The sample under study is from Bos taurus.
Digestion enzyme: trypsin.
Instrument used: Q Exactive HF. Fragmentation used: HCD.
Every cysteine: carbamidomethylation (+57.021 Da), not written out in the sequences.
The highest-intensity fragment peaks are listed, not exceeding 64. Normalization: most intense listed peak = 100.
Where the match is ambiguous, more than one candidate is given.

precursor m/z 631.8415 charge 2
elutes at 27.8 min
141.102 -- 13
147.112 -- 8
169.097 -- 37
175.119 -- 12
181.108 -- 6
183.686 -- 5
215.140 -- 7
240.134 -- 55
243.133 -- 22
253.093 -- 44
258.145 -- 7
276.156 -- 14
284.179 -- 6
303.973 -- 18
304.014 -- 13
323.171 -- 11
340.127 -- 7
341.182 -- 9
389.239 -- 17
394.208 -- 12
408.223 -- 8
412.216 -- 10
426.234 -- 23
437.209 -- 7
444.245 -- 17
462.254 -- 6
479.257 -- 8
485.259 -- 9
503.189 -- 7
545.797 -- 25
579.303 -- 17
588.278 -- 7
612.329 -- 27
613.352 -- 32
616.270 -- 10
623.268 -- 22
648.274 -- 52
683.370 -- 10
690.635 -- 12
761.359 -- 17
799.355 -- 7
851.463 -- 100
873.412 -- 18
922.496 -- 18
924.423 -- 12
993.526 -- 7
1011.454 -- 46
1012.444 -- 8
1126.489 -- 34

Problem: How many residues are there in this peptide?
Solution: A total of 14 residues.

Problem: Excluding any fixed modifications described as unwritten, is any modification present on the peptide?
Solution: No, none.

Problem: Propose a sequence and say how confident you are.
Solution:
1. TAPAAPAAAPPAEK, probability 0.99

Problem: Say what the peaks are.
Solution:
| m/z | ion |
|---|---|
| 147.112 | y1 |
| 276.156 | y2 |
| 444.245 | y4 |
| 612.329 | y6 |
| 683.370 | y7 |
| 851.463 | y9 |
| 426.234 | y9^2 |
| 922.496 | y10 |
| 993.526 | y11 |
| 545.797 | y12^2 |
| 341.182 | b4 |
| 412.216 | b5 |
| 258.145 | y2-H2O |
| 323.171 | b4-H2O |
| 394.208 | b5-H2O |
| 240.134 | internal-APA |
| 408.223 | internal-PAAPA |
| 479.257 | internal-PAAPAA |